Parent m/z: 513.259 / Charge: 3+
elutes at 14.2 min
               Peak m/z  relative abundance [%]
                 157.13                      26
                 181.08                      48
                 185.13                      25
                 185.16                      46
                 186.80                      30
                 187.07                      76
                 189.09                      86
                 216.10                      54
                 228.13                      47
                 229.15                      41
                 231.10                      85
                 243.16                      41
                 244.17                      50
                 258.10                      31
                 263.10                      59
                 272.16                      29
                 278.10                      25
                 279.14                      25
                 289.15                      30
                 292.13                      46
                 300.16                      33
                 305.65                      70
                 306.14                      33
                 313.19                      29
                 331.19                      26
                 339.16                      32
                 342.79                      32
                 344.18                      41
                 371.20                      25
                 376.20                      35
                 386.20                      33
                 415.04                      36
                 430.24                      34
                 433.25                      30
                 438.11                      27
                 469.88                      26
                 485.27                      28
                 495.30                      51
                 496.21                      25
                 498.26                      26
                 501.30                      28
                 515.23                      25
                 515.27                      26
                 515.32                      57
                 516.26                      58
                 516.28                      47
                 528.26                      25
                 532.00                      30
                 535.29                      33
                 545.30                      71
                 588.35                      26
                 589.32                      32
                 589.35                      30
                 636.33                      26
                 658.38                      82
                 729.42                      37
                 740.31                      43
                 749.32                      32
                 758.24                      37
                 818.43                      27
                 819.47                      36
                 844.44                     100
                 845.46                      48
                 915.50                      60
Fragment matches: b2 = 189.09, y2 = 244.17, a3 = 289.15, y3-18 = 313.19, b4 = 430.24, y5 = 535.29, y6 = 636.33, y8-17 = 818.43
Peptide matches:
#1 TSQLLC(+57.02)QATGFSPK (prob. 90%)
Modified residues: carbamidomethylation on C6
Elemental formula: C66H108N18O22S
Share of listed intensity explained: 12%
Backbone bonds with an ion: 5 of 13
Precursor neutral mass: 1536.755 Da
Residues whose order the peaks leave open: T1-S2, Q3-L4, L5-A8, G10-S12, P13-K14

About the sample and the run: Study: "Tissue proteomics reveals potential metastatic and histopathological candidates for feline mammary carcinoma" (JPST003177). Recorded for this sample: organism: Felis catus; health: feline mammary carcinoma. The digest was prepared with trypsin.